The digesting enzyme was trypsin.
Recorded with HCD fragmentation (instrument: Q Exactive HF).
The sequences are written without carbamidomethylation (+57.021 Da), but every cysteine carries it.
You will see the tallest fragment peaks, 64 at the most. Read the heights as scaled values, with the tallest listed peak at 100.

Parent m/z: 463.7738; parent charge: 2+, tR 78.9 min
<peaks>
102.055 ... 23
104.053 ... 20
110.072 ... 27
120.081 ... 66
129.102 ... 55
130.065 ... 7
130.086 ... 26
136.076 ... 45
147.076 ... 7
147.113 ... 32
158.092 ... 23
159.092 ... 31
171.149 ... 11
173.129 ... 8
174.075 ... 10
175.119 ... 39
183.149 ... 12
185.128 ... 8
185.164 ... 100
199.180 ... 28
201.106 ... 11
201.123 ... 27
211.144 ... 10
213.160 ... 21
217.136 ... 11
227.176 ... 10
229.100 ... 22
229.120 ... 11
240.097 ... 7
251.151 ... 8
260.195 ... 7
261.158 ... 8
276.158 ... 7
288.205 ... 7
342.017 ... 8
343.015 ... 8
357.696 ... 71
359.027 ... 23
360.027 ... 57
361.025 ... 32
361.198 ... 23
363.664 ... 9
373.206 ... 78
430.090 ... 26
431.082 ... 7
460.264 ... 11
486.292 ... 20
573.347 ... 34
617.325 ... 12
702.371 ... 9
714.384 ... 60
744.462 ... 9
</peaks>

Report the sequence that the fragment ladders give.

Precursor neutral mass is 925.533 Da (m/z 463.7738, charge state 2+).

The y ions, taken from the C-terminus, build up from water plus a proton (19.018):
y1 147.113: +128.095 = K
y2 276.158: +129.045 = E
y3 373.206: +97.048 = P
y4 486.292: +113.086 = L/I
y5 617.325: +131.033 = M
y6 714.384: +97.059 = P
Remaining mass between the last y ion and MH+: 212.16 = a gap that fits L/I + V (order open)

Partial sequence: [gap 212.16]PMLPEK. Read L as L or I.

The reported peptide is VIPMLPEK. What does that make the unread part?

212.16: VI, 212.152 by calculation
The peptide's calculated mass is 925.531 Da.

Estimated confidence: 99%
Matched peaks: immonium E (102.055), immonium M (104.053), y1-18 (129.102), y1-17 (130.086), y1 (147.113), a2 (185.164), b2 (213.160), y2 (276.158), y6^2+ (357.696), y3 (373.206), y4 (486.292), y5 (617.325), y6 (714.384)